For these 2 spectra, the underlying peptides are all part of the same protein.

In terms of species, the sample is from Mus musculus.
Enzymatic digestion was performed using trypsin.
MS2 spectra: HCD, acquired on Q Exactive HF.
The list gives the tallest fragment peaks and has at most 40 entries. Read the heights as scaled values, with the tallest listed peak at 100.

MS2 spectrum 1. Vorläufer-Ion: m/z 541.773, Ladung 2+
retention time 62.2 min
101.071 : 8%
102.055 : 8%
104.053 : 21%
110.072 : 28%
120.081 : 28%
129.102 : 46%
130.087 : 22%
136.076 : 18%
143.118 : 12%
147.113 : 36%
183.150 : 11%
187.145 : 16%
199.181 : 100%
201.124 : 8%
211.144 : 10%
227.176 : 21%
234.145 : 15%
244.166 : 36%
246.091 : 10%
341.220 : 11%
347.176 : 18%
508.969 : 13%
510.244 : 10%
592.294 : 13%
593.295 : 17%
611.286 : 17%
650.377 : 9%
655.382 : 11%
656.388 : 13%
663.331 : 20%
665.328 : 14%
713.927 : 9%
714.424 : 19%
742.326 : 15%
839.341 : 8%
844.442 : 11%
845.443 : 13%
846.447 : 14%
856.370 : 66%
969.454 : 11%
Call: LINMTYCPK (prob. 99%)
Matched peaks:
m/z 104.053: Imm-M
m/z 129.102: y1-H2O
m/z 130.087: y1-NH3
m/z 136.076: Imm-Y
m/z 147.113: y1
m/z 199.181: a2
m/z 227.176: b2
m/z 244.166: y2
m/z 246.091: internal NM
m/z 341.220: b3
m/z 347.176: y3
m/z 510.244: y4
m/z 611.286: y5
m/z 742.326: y6
m/z 839.341: y7-NH3
m/z 856.370: y7
m/z 969.454: y8

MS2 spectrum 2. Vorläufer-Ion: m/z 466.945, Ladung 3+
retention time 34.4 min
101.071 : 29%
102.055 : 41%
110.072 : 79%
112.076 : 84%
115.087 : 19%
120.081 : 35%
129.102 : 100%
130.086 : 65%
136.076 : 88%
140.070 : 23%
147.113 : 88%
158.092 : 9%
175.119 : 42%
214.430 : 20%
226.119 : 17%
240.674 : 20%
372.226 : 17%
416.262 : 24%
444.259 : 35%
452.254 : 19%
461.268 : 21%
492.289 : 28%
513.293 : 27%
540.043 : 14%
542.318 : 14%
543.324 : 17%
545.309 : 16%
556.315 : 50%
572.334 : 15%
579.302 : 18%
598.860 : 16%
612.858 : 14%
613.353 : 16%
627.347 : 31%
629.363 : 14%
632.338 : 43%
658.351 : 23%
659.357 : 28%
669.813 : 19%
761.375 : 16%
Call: VRRLLESEQLR (prob. 99%)
Matched peaks:
m/z 101.071: Imm-Q
m/z 102.055: Imm-E
m/z 120.081: b2-NH3²⁺
m/z 158.092: y1-NH3
m/z 175.119: y1
m/z 416.262: y3
m/z 461.268: prec-NH3³⁺
m/z 492.289: b8²⁺
m/z 545.309: y4
m/z 556.315: b9²⁺
m/z 572.334: y9²⁺
m/z 612.858: b10²⁺
m/z 632.338: y5
m/z 761.375: y6

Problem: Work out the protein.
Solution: MAP kinase-activating death domain protein (Madd, Q80U28).